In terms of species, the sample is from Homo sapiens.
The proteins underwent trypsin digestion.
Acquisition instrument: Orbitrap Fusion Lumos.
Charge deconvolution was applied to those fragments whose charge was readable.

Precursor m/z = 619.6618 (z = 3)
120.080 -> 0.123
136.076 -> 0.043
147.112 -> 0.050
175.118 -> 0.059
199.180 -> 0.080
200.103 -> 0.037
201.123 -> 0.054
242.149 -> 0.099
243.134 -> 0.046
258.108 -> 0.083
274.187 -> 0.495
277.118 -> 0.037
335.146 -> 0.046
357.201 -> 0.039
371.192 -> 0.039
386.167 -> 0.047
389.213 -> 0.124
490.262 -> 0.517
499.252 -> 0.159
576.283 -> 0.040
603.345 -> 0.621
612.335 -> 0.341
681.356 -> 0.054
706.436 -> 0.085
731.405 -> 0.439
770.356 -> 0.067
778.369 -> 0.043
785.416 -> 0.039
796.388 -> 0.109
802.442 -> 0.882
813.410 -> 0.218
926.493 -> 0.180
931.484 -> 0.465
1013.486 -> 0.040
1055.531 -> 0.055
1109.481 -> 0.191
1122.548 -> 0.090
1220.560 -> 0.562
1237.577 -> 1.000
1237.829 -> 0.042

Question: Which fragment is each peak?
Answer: 802.442 is y7, 603.345 is y5, 490.262 is y4, 274.187 is y2, 931.484 is y8, 731.405 is y6, 612.335 is b5, 813.410 is b7, 926.493 is b8, 499.252 is b4, 389.213 is y3, 796.388 is b7-NH3, 242.149 is b2, 258.108 is int. QE, 175.118 is y1, 1055.531 is b9, 201.123 is int. IS, 681.356 is b6-H2O, 386.167 is int. QEQ, 243.134 is int. LE, 371.192 is b3, 357.201 is y6-H2O++, 785.416 is y7-NH3, 200.103 is int. AQ

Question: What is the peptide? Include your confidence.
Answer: IQEQISNLEAQITDVR, confident, 99%

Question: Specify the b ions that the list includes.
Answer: b2, b3, b4, b5, b7, b8 and b9.

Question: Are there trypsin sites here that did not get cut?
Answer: The peptide contains none.

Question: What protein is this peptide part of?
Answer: Keratin, type I cytoskeletal 9 (KRT9, P35527), residues 412 to 427.